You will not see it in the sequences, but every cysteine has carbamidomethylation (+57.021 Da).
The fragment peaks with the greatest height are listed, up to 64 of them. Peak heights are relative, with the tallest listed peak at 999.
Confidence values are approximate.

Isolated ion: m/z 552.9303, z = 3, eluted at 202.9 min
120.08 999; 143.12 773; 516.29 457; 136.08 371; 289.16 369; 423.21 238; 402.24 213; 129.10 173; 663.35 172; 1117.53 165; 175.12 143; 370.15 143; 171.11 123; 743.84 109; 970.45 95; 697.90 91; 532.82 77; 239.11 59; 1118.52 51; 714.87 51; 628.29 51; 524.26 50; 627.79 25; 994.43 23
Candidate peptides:
1. GLMTHFCFFNLGGR	0.99
Mods: only the fixed ones | Molecular formula: C75H109N21O18S2 | Error: -0.6 ppm | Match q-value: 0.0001 | Order not shown by the fragments: G1-L2, M3-T4, C7-F8
Ion assignments: 120.08 is immonium F, 143.12 is a(2), 171.11 is b(2), 175.12 is y(1), 239.11 is int TH, 289.16 is y(3), 370.15 is int MTH, 402.24 is y(4), 516.29 is y(5), 627.79 is y(10)^2, 663.35 is y(6), 743.84 is y(12)^2, 970.45 is y(8), 994.43 is b(8), 1117.53 is y(9)

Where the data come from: Sample organism: Pseudomonas putida KT2440. Sample conditions: strain: PaW85 (KT2440 isogenic); material: whole cells; genotype: truA deletion; medium: M9 glucose + casamino acids; time: mid-log phase. Enzyme: trypsin. MS used: LTQ Orbitrap XL.